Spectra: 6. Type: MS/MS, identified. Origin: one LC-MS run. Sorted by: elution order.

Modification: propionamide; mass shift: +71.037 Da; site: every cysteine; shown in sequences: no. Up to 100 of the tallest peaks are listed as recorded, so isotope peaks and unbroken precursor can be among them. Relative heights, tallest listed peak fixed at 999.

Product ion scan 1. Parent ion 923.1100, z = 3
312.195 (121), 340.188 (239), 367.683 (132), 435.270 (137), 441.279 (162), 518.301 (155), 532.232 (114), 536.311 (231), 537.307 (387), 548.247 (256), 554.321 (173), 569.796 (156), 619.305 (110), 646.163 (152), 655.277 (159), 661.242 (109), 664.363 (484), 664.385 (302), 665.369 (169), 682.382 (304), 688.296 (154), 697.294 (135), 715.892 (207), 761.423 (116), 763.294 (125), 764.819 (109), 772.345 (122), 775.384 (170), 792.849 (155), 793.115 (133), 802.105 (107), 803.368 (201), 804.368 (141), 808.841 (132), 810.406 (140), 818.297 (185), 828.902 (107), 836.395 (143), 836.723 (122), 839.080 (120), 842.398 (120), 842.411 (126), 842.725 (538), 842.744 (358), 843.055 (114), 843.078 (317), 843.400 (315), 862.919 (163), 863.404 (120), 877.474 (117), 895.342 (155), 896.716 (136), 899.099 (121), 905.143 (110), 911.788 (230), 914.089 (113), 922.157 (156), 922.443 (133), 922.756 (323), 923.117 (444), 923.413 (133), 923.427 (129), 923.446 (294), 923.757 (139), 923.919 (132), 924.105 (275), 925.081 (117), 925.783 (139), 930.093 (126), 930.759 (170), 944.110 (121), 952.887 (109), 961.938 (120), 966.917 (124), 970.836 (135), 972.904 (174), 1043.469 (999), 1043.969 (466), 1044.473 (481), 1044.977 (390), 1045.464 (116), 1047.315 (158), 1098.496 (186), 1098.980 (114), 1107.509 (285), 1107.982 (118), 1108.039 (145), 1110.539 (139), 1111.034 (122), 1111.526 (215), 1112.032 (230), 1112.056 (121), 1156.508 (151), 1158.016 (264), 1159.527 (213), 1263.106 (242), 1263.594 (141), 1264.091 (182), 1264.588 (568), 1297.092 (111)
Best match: ELPLTQPPSAHSSITSGSCPGTPEM[Oxidation]R 90%
What each peak is:
a3	312.195
b3	340.188
b4-H2O	435.270
b5-H2O	536.311
int(PLTQP)	537.307
y4	548.247
b5	554.321
y12++	655.277
b6-H2O	664.363
b6-H2O isotope	665.369
b6	682.382
y6-H2O	688.296
b7-H2O	761.423
y7	803.368
y7 isotope	804.368
y24+++	842.398
y20++	1043.469
y20++ isotope	1043.969
y20++ 2nd isotope	1044.473
y20++ 3rd isotope	1044.977
y21-H2O++	1098.496
y21-NH3++	1098.980
y21++	1107.509
b22++	1110.539
b22++ isotope	1111.034
y22++	1158.016
y24++	1263.106

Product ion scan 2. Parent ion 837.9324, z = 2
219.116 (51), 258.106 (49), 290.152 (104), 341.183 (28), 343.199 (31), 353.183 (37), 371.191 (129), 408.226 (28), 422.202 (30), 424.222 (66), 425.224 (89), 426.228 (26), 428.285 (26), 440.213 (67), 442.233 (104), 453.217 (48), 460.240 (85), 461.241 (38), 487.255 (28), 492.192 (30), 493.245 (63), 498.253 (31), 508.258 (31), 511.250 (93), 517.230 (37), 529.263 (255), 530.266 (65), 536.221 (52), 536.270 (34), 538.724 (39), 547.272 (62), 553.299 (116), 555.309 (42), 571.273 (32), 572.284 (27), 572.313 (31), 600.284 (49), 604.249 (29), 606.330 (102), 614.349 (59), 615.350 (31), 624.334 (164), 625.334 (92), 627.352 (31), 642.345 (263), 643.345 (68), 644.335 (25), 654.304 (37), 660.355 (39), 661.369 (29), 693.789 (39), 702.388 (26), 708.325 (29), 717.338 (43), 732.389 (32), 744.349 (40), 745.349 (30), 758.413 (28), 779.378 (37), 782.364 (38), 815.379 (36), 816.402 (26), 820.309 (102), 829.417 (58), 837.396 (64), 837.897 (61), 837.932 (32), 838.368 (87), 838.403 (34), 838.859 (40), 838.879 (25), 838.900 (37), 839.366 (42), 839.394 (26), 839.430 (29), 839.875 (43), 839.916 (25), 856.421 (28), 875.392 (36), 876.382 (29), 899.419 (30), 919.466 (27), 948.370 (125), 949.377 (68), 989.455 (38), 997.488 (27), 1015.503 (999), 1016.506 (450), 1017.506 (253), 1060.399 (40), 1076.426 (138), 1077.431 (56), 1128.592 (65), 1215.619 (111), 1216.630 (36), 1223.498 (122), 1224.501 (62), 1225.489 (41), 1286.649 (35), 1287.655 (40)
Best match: STSLASIPGEEIQQSK 90%
What each peak is:
b3-H2O	258.106
b4-H2O	371.191
b5-H2O	442.233
b5	460.240
b5 isotope	461.241
y9++	508.258
b6-H2O	529.263
b6-H2O isotope	530.266
b6	547.272
b7-H2O	642.345
b7-H2O isotope	643.345
b7	660.355
y6	732.389
precursor-NH3++	829.417
precursor++	837.932
y9-H2O	997.488
y9	1015.503
y9 isotope	1016.506
y9 2nd isotope	1017.506
y10	1128.592
y11	1215.619
y11 isotope	1216.630
y12	1286.649
y12 isotope	1287.655

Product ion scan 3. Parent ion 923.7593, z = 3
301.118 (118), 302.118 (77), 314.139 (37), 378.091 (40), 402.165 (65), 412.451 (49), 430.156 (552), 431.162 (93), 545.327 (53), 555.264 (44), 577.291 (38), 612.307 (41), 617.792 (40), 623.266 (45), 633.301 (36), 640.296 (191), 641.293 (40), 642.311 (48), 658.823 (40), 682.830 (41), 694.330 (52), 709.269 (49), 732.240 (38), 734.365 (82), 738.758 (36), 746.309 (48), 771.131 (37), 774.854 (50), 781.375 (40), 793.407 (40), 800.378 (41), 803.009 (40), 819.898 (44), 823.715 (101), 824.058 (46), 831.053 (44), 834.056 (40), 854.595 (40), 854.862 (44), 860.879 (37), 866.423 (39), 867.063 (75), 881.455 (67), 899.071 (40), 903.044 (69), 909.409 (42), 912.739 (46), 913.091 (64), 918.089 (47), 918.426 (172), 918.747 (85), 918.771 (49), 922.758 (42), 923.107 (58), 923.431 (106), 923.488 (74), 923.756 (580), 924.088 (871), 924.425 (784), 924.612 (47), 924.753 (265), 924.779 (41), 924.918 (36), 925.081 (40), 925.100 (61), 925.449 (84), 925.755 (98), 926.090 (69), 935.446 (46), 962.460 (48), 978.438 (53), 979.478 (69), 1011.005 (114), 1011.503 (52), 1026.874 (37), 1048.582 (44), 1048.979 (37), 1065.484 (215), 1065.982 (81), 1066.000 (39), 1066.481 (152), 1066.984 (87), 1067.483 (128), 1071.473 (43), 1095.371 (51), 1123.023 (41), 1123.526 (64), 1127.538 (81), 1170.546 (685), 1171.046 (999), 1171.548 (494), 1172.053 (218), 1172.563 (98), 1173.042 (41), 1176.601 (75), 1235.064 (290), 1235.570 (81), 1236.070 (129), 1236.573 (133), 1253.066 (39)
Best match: NGEEPLPSEEEHCSVVEVTEEEVK 90%
What each peak is:
b3	301.118
a4	402.165
b4	430.156
b4 isotope	431.162
b6-NH3	623.266
y5	633.301
b6	640.296
y6	734.365
y21+++	823.715
b15++	854.862
precursor+++	923.756
precursor+++ isotope	924.088
precursor+++ 2nd isotope	924.425
precursor+++ 3rd isotope	924.753
y8	962.460
y18++	1065.484
y18++ isotope	1065.982
y18++ 2nd isotope	1066.481
y18++ 3rd isotope	1066.984
y20++	1170.546
y20++ isotope	1171.046
y20++ 2nd isotope	1171.548
y20++ 3rd isotope	1172.053
y21++	1235.064
y21++ isotope	1235.570
y21++ 2nd isotope	1236.070
y21++ 3rd isotope	1236.573

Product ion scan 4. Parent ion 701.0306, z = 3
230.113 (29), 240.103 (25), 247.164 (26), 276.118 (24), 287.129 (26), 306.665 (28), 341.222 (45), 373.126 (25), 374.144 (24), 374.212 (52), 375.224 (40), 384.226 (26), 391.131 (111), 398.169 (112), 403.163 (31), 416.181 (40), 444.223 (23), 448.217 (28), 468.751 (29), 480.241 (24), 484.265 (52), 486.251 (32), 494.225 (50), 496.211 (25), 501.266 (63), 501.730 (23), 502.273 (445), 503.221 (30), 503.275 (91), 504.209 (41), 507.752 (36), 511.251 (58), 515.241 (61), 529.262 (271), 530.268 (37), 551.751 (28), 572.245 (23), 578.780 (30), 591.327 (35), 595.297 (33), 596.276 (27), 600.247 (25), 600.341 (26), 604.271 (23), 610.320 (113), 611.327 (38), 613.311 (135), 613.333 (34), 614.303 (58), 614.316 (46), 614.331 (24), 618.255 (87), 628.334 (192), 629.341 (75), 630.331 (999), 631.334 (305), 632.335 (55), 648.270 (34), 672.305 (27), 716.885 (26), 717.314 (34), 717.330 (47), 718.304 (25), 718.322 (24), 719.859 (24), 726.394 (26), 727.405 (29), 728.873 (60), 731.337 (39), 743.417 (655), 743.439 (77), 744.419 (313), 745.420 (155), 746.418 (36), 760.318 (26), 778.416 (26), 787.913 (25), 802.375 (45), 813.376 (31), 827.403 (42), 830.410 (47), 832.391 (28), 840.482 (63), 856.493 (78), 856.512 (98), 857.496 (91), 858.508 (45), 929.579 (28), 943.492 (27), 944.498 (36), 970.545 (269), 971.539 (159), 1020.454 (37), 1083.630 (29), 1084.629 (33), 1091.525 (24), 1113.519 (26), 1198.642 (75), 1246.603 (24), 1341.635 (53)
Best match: DATQLVCTDLNLLQQQAR 99%
What each peak is:
int(TQ)	230.113
y3	374.212
int(CTD)	391.131
b4-H2O	398.169
b4	416.181
y4-H2O	484.265
a5	501.266
y4	502.273
y4 isotope	503.275
int(CTDL)	504.209
b5-H2O	511.251
b5	529.262
b5 isotope	530.268
y10-NH3++	591.327
b6-H2O	610.320
b6-H2O isotope	611.327
y5-NH3	613.311
y5-NH3 isotope	614.316
b6	628.334
b6 isotope	629.341
y5	630.331
y5 isotope	631.334
y5 2nd isotope	632.335
y6-NH3	726.394
y12-NH3++	728.873
y6	743.417
y6 isotope	744.419
y6 2nd isotope	745.420
y6 3rd isotope	746.418
b7	802.375
y7	856.493
y8	970.545
y9	1083.630
y9 isotope	1084.629
b10-H2O	1113.519
y10	1198.642
b12-NH3	1341.635

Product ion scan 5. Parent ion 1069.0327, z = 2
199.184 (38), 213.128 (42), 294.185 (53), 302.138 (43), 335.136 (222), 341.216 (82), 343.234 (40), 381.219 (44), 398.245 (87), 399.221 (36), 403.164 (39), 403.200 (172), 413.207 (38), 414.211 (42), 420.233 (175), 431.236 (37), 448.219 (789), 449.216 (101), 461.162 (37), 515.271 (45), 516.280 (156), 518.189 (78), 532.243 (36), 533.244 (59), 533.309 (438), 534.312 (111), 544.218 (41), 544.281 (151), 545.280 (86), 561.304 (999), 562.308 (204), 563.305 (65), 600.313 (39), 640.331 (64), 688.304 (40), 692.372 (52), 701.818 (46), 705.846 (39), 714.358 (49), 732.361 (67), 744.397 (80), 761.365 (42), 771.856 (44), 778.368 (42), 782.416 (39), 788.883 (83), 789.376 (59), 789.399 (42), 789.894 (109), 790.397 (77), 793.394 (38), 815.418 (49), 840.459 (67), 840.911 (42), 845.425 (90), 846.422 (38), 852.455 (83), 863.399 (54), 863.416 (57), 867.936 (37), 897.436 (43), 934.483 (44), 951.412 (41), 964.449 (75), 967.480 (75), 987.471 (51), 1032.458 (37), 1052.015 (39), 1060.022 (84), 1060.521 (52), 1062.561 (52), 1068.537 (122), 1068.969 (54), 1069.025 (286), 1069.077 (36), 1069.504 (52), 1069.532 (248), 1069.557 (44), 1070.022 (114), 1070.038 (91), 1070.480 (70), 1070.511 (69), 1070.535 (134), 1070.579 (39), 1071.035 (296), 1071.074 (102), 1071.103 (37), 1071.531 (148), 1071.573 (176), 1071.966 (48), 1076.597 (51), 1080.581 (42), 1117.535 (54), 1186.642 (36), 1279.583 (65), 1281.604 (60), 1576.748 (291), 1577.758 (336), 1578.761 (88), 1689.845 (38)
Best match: GYNLLPSITDVTMENNLSR 90%
What each peak is:
b3	335.136
int(NLL)	341.216
int(PSIT)	399.221
b4	448.219
a5	533.309
a5 isotope	534.312
b5-NH3	544.281
b5-NH3 isotope	545.280
b5	561.304
b5 isotope	562.308
y6-H2O	714.358
y6	732.361
y14++	788.883
b8-H2O	840.459
y15++	845.425
y7	863.399
y8	964.449
precursor-H2O++	1060.022
precursor-H2O++ isotope	1060.521
precursor++	1069.025
precursor++ isotope	1069.532
precursor++ 2nd isotope	1070.038
precursor++ 3rd isotope	1070.535
y11	1279.583
y14	1576.748
y14 isotope	1577.758
y14 2nd isotope	1578.761
y15	1689.845

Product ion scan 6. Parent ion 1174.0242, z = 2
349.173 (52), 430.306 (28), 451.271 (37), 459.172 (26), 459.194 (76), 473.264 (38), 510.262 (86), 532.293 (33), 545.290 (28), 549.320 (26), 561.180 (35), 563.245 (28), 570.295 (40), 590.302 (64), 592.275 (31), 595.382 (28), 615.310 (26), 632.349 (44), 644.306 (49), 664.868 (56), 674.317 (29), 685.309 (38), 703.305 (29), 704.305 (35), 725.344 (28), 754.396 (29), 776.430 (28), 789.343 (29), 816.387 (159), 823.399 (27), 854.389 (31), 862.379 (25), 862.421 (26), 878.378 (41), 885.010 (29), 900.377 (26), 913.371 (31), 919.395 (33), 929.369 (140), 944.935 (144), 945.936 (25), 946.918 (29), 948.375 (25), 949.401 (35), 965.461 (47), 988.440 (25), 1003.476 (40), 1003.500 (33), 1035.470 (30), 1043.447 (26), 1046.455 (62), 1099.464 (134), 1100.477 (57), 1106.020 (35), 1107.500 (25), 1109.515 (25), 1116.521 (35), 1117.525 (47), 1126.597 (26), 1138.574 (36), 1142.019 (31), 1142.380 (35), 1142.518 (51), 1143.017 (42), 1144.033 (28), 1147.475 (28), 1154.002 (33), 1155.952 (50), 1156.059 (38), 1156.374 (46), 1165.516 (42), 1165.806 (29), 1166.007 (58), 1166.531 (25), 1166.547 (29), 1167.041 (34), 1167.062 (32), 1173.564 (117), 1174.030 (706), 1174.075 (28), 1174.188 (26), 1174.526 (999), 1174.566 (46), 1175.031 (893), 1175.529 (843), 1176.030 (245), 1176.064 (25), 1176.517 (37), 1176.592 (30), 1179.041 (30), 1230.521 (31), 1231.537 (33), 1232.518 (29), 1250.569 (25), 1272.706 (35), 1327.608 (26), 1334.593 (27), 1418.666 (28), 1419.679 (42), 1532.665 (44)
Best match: AGQSDPFLGMIMGLGGGM[Oxidation]DFDSK 90%
What each peak is:
y3	349.173
b7	703.305
b8	816.387
y9	929.369
y18++	944.935
y11-CH4SO	1035.470
y11	1099.464
y11 isotope	1100.477
b11	1117.525
precursor-CH4SO++	1142.019
precursor-CH4SO++ isotope	1142.518
precursor-CH4SO++ 2nd isotope	1143.017
precursor-NH3++	1165.516
precursor++	1174.030
precursor++ isotope	1174.526
precursor++ 2nd isotope	1175.031
precursor++ 3rd isotope	1175.529
y12	1230.521
b12-NH3	1231.537
b14	1418.666
b14 isotope	1419.679

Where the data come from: The origin of the sample is Homo sapiens. Experimental condition: material: cerebral cortex; clinical group: chronic traumatic encephalopathy; extract: sarkosyl-insoluble fraction. Digested with trypsin. The instrument in this experiment was timsTOF Pro.